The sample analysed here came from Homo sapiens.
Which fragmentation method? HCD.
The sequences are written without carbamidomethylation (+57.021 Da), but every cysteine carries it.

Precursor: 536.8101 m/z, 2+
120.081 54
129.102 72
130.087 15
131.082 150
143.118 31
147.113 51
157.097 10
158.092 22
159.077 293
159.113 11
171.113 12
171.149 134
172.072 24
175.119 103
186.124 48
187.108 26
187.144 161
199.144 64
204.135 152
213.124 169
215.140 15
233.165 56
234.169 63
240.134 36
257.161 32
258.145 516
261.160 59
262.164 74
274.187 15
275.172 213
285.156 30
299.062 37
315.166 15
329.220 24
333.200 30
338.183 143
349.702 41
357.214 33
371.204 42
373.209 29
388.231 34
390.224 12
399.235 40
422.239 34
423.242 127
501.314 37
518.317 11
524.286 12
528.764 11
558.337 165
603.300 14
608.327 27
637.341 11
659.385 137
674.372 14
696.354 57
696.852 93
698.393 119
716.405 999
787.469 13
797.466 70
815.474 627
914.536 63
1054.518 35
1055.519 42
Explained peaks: internal VG-CO (129.102), a2+ (131.082), internal AV-CO (143.118), internal VG (157.097), y1-NH3+ (158.092), b2+ (159.077), internal AV (171.113), internal VV-CO (171.149), y1+ (175.119), internal VV (199.144), b3-H2O+ (240.134), y2-NH3+ (257.161), b3+ (258.145), y2+ (274.187), internal GLN (285.156), internal VGTG (315.166), a4+ (329.220), y7-H2O++ (349.702), b4+ (357.214), y3-NH3+ (371.204), y3+ (388.231), y8-H2O++ (399.235), y4+ (501.314), y5+ (558.337), y6+ (659.385), y7-H2O+ (698.393), y7+ (716.405), y8-H2O+ (797.466), y8+ (815.474), y9+ (914.536)
Best hit: SAVVGTGLNVR - 0.99
Modified residues: none
Molecular formula: C45H81N15O15
Theoretical neutral mass: 1071.6037 Da
Protein: Lipase member H (LIPH, Q8WWY8)
Position in protein: 32-42
Taxon: Homo sapiens
Observed mass: 1071.606 Da
Residues the ladder does not order: S1-A2